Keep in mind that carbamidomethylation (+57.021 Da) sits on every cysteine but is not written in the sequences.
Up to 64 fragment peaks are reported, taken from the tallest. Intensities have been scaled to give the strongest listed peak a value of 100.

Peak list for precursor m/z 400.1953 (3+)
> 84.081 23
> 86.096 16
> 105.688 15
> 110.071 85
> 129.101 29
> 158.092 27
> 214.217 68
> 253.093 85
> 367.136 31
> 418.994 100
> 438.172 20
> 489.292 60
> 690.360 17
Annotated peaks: 84.081 is K-NH3 immonium, 110.071 is H immonium, 129.101 is y1-H2O, 253.093 is b2, 367.136 is b3, 438.172 is b4, 489.292 is y3, 690.360 is y5
ID: DHNAASNWRK
Conf.: 0.99
Mods: none
Explained intensity: 61%
Bonds covered: 5 of 9
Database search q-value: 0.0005
From protein: Vinculin (DPMN_012852, A0A9D4N7T8)
Position in protein: 684-693
Residues whose order the peaks leave open: D1-H2, S6-N7, W8-K10

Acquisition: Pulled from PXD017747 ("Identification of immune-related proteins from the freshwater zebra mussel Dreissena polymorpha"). Sample species: Dreissena polymorpha. Hemolymph centrifuged into hemocytes (Tri-reagent extraction) and plasma (acetone precipitation); short SDS-PAGE migration, single band, trypsin digestion; nanoLC C18 90 min gradient, Q Exactive HF data-dependent Top20, spectral counting. Digestion was done with trypsin. Instrument used: Q Exactive HF.